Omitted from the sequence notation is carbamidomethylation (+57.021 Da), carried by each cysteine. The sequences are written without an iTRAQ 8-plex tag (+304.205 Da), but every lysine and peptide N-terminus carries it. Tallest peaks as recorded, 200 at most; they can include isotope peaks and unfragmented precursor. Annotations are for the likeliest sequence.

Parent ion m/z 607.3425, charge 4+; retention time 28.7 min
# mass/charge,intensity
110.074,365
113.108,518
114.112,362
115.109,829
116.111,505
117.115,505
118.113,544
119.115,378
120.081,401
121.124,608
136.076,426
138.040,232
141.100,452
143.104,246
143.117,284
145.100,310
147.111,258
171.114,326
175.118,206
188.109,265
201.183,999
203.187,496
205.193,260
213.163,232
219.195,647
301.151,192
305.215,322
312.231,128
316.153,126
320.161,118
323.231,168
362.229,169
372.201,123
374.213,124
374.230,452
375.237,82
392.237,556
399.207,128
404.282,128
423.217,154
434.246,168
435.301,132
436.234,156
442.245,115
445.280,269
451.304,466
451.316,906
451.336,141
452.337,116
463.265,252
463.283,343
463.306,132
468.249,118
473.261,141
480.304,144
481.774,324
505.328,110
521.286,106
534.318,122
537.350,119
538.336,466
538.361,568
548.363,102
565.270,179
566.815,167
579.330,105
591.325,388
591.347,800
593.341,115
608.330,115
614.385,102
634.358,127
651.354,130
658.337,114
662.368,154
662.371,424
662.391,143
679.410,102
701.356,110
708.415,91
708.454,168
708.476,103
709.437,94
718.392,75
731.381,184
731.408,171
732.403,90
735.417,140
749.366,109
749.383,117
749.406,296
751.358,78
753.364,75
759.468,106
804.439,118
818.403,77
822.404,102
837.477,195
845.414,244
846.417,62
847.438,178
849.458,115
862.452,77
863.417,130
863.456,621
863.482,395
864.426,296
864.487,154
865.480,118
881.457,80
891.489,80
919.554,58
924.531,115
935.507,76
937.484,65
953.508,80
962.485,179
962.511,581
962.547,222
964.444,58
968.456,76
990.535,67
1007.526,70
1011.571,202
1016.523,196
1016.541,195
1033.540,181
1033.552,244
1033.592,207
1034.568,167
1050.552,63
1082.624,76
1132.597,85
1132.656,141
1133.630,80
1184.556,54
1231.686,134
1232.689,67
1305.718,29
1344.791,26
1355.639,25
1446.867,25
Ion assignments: 451.32 [y1 +K] | 538.36 [y2 +S] | 708.45 [y4 +GL] | 924.53 [y6 +SE] | 1011.57 [y7 +S] | 392.24 [b1 +S] | 463.28 [b2 +A] | 591.35 [b3 +Q] | 662.37 [b4 +A] | 749.41 [b5 +S] | 863.46 [b6 +N] | 962.51 [b7 +V] | 1033.55 [b8 +A] | 1231.69 [b10 +VV] | 1344.79 [b11 +L] | 1446.87 [y12-H2O] | 731.41 [b5-H2O] | 1016.52 [b8-NH3] | 301.15 [int(SNV)] | 113.11 [tag reporter] | 114.11 [tag reporter] | 115.11 [tag reporter] | 116.11 [tag reporter] | 117.12 [tag reporter] | 118.11 [tag reporter] | 119.12 [tag reporter] | 1232.69 [b10 iso1]
Proposed sequence: SAQASNVAVVLASSEGLSK [99%]
Modifications: only the fixed ones
Molecular formula: C90[13C]14H180N28[15N]2O35
Mass error: -9.4 ppm
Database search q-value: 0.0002
Precursor neutral mass: 2425.341 Da

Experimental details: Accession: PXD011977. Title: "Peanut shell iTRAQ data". In terms of species, the sample is from Arachis hypogaea. Conditions of this sample: run type: fraction series; material: shell; extract: high-pH reversed-phase peptide fraction; itraq channels: mixed treatment conditions. Proteolytic enzyme: trypsin. The spectra were recorded on TripleTOF 5600.